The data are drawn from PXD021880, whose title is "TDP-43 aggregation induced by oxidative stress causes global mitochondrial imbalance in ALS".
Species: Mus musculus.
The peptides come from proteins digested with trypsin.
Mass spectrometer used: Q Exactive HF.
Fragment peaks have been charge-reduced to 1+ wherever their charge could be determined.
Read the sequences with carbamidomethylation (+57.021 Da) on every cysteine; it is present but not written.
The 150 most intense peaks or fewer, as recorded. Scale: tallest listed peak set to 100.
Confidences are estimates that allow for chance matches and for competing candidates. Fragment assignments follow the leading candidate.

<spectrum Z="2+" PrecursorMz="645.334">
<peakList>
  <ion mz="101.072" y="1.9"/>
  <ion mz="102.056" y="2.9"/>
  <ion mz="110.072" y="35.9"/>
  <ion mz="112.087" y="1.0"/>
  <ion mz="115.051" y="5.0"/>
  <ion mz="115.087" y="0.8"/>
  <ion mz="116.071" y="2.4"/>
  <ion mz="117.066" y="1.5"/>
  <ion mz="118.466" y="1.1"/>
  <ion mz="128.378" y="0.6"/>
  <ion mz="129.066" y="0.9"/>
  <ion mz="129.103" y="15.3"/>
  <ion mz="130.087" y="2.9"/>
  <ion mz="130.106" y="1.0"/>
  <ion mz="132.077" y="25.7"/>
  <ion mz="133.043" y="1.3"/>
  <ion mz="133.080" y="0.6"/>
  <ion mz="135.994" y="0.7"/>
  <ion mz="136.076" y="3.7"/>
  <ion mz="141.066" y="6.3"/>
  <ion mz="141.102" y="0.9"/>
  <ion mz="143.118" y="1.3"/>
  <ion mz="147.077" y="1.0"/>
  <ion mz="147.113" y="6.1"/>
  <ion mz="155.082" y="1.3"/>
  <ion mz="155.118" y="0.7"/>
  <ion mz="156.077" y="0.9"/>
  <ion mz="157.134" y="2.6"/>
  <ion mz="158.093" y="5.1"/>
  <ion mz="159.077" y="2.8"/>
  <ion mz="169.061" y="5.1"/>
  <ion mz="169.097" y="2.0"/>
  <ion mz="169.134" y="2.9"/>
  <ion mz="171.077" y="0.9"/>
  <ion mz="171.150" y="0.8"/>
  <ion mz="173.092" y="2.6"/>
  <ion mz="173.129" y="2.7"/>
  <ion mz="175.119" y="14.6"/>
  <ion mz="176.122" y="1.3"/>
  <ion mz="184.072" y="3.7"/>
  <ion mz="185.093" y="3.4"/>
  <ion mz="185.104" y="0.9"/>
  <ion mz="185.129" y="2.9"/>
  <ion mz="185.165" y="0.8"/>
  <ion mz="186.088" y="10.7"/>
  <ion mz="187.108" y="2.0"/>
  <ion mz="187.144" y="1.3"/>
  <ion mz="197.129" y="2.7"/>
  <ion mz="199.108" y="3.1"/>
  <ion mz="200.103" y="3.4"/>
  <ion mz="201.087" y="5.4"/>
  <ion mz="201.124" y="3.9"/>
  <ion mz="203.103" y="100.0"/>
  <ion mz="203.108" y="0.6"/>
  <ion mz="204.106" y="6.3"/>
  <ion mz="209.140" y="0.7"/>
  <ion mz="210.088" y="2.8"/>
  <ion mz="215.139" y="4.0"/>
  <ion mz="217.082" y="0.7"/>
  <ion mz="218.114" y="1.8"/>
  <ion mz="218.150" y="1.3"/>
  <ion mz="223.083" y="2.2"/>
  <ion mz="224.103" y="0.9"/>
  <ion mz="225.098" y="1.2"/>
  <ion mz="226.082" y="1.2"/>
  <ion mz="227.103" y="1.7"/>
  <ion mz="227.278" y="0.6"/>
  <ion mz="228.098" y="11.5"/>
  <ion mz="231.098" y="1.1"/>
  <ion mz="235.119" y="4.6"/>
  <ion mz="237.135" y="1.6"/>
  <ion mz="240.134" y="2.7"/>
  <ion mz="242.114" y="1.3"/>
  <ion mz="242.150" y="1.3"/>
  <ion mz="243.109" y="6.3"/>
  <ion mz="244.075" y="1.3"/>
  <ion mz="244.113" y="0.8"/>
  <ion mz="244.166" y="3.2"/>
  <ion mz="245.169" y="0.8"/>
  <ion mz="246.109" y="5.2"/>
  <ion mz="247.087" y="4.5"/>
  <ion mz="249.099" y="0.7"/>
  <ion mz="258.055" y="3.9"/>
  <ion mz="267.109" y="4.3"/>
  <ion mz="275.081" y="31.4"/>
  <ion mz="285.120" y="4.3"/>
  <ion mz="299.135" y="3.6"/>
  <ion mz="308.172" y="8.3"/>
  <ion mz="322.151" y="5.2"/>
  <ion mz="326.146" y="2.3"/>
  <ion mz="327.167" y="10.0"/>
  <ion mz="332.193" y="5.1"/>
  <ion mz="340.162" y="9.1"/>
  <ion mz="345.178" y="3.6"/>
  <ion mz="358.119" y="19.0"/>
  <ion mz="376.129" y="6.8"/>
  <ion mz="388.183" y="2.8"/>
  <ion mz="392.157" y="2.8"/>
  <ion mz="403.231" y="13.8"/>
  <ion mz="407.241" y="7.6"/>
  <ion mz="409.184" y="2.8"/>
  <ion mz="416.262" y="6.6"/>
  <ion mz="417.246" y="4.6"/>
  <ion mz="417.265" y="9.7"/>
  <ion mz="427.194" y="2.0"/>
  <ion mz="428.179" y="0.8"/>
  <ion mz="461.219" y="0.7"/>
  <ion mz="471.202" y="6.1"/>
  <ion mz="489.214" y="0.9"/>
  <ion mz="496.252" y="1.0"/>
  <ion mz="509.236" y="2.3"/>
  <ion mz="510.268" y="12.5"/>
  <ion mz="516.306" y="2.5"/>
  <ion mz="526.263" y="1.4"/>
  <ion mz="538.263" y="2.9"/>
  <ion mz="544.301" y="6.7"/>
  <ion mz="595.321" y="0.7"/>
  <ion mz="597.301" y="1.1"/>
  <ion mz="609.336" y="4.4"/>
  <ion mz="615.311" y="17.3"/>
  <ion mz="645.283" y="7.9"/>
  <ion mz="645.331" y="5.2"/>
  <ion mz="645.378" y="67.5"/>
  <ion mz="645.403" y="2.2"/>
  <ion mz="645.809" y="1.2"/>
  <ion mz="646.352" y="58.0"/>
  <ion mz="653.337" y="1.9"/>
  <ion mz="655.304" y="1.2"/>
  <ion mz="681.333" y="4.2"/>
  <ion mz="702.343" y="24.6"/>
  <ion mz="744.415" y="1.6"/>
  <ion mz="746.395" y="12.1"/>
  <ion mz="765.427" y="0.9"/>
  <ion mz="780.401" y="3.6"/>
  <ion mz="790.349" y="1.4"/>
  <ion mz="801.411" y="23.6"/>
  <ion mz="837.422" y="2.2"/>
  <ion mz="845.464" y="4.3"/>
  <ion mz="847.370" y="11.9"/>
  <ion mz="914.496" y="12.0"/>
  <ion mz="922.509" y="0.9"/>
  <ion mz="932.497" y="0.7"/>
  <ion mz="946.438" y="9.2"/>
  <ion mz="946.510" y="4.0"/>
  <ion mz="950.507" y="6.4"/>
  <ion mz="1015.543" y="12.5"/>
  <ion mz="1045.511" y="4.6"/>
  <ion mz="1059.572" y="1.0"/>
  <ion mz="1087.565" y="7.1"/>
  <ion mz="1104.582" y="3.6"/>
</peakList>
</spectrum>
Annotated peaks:
203.103: y2
110.072: Imm-H
510.268: y5
746.395: y7
186.088: b2
340.162: y3
308.172: int GIH
407.241: int HVGI
1087.565: b11
950.507: b10
243.109: b3
204.106: y2 isotope
645.331: precursor++
322.151: y3-H2O
158.093: a2
169.061: b2-NH3
609.336: y6
845.464: y8
681.333: b7
946.510: y9
780.401: b8
1104.582: y11
185.093: y2-H2O
326.146: b4-H2O
837.422: b9
427.194: b5-H2O
653.337: a7
526.263: b6-H2O
226.082: b3-NH3
225.098: b3-H2O
1059.572: a11
922.509: a10
428.179: b5-NH3
244.113: b3 isotope
932.497: b10-H2O
Peptide candidates:
  ANGTTVHVGIHPS | 99%
Monoisotopic mass: 1288.6524 Da | Bonds covered: 10 of 12 | Measured neutral mass: 1288.653 Da | Cleavage: one end was not made by the enzyme | Order not shown by the fragments: A1-N2, P12-S13